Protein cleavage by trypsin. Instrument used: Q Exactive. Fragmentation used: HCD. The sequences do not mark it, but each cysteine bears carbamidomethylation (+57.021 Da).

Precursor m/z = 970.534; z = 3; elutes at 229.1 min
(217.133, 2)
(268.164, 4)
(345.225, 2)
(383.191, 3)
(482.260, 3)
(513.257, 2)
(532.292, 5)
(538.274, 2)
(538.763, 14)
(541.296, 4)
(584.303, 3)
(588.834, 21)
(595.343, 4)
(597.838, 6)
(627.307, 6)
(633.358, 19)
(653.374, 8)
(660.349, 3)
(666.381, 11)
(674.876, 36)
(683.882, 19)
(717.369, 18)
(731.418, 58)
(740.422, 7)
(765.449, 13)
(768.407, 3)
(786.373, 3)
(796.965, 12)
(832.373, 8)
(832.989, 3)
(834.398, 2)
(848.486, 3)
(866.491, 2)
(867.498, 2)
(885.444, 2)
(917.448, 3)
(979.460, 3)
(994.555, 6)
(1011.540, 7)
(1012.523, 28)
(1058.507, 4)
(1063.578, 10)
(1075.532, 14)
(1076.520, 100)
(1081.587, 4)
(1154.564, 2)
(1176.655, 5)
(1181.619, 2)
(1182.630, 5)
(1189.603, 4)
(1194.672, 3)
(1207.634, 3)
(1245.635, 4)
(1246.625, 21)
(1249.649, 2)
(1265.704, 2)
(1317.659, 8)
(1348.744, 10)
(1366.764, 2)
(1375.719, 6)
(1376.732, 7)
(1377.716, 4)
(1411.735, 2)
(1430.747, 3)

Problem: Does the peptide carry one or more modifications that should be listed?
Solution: Yes, the following: deamidation on N23 and oxidation on M26.

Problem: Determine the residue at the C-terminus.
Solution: R = arginine.

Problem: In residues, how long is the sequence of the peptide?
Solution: Its length is 30 residues.

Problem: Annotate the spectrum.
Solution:
b3 268.16
y3 345.23
b4 383.19
b5 482.26
y10 2+ 538.76
b6 595.34
y7-CH4SO 653.37
y6 660.35
b7 666.38
y7 717.37
b8 765.45
b9-H2O 848.49
b9 866.49
b9 isotope 867.50
y9 979.46
b11 994.56
y10-CH4SO 1012.52
b12-H2O 1063.58
y10 1076.52
b12 1081.59
b13-H2O 1176.66
y12-CH4SO 1182.63
y11 1189.60
b13 1194.67
y12 1246.63
b14 1265.70
y13 1317.66
b15-H2O 1348.74
b15 1366.76
y14 1430.75

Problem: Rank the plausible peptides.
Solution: VPADVLAVTGASIATLLAGIPFN[Deamidated]GPM[Oxidation]AAVR, 0.85; else PVADVLAVTGASIATLLAGIPFN[Deamidated]GPM[Oxidation]AAVR, 0.05

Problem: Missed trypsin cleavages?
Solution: Zero.

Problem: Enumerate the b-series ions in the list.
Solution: b3, b4, b5, b6, b7, b8, b9, b11, b12, b13, b14 and b15.

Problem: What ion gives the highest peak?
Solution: The peak at m/z 1076.520 is assigned to y10, which represents the last 10 residues (PFNGPMAAVR), charge 1+.